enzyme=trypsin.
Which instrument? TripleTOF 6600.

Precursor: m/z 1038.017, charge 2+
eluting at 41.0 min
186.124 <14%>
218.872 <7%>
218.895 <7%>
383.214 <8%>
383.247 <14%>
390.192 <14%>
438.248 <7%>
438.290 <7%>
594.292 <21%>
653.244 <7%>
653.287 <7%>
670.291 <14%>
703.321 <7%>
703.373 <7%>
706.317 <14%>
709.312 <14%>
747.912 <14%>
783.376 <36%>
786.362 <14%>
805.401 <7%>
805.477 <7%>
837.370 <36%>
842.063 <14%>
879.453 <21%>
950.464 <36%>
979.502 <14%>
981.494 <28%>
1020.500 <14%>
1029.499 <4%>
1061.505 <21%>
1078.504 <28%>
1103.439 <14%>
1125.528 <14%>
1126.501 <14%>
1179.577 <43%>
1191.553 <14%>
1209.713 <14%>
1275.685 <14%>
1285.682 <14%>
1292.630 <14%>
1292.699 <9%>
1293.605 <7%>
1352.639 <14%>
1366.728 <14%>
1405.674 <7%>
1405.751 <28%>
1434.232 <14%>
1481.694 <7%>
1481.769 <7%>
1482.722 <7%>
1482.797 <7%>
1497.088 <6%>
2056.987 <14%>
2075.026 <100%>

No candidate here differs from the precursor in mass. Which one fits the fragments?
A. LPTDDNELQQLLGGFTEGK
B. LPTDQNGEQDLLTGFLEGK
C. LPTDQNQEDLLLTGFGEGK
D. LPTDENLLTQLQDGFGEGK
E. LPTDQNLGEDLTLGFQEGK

Option D. b and y ions with a match: 1 for A, 2 for B, 4 for C, 14 for D and 2 for E.

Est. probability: 0.99
Peak annotations:
- 186.12: y2-H2O
- 390.19: y4
- 594.29: y6
- 653.29: b6-NH3
- 703.37: y13^2+
- 709.31: y7
- 783.38: b7
- 837.37: y8
- 879.45: b8-NH3
- 950.46: y9
- 979.50: b9-H2O
- 981.49: y18^2+
- 1029.50: p-NH3^2+
- 1061.51: y10-NH3
- 1078.50: y10
- 1179.58: y11
- 1292.63: y12
- 1366.73: b12
- 1405.75: y13
- 1481.77: b13
- 2075.03: p